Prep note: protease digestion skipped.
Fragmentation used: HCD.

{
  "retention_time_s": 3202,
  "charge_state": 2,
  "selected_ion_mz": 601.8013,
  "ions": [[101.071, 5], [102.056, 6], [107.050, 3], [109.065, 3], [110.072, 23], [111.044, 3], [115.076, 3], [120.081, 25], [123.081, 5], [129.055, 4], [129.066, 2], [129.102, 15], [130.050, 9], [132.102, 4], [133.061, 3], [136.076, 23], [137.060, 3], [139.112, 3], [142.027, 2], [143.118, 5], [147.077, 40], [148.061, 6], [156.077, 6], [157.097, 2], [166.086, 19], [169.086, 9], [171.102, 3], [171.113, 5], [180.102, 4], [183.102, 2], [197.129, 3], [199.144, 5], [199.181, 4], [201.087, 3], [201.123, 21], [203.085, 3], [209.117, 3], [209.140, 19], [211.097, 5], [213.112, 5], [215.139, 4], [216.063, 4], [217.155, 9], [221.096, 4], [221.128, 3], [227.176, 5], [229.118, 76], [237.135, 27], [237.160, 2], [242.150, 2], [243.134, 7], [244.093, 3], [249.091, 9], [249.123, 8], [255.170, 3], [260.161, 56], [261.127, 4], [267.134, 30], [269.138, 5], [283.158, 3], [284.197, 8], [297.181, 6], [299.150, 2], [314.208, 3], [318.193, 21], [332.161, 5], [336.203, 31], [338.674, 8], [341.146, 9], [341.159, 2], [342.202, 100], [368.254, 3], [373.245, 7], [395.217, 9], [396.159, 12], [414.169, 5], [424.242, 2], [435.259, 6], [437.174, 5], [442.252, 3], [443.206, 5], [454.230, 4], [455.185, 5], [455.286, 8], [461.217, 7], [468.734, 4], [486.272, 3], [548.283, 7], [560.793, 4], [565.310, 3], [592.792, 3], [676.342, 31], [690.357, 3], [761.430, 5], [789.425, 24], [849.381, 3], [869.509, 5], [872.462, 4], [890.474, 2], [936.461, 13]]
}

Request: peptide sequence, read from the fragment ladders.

Precursor m/z = 601.8013, charge = 2+, neutral mass = 1201.588 Da.

y ions in order from the C-terminus, measured from water plus a proton (19.018):
y1 166.086: +147.068 = F
y2 267.134: +101.048 = T
y3 414.169: +147.035 = M(+15.99)
How far from the last y ion to MH+? 788.43 = a gap, left open

b series (read from the N-terminus; start 1.007, a proton):
b2 237.135: +236.128 = perhaps H + V (order unknown)
b3 336.203: +99.068 = V
b5 548.283: +212.080 = perhaps D + P (order unknown)
b6 676.342: +128.059 = Q
b7 789.425: +113.083 = L/I
b8 936.461: +147.036 = M(+15.99)
Between the last b ion and the whole peptide (MH+ - H2O): 248.12 = perhaps F + T (order unknown)

The steps fix (236.128 Da)V(212.080 Da)QLM(+15.99)TF, where a mass stands for residues that they leave open. Read L as L or I.

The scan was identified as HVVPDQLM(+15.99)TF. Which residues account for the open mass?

HV accounts for the 236.128 gap (calc. 236.127).
PD accounts for the 212.080 gap (calc. 212.080).
Calculated mass 1201.580 Da; observed 1201.588 Da.

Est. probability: 99%
What each peak is: 166.086 = y1 +F, 267.134 = y2 +T, 414.169 = y3 +M(+15.99), 237.135 = b2 +HV, 336.203 = b3 +V, 548.283 = b5 +PD, 676.342 = b6 +Q, 338.674 = b6++, 789.425 = b7 +L, 395.217 = b7++, 936.461 = b8 +M(+15.99), 468.734 = b8++, 249.123 = y2-H2O, 396.159 = y3-H2O, 849.381 = y7-H2O, 318.193 = b3-H2O, 872.462 = b8-CH4SO, 209.140 = a2, 761.430 = a7, 592.792 = prec-H2O++, 341.146 = internal PDQ, 454.230 = internal PDQL, 101.071 = Q immonium, 110.072 = H immonium, 120.081 = F immonium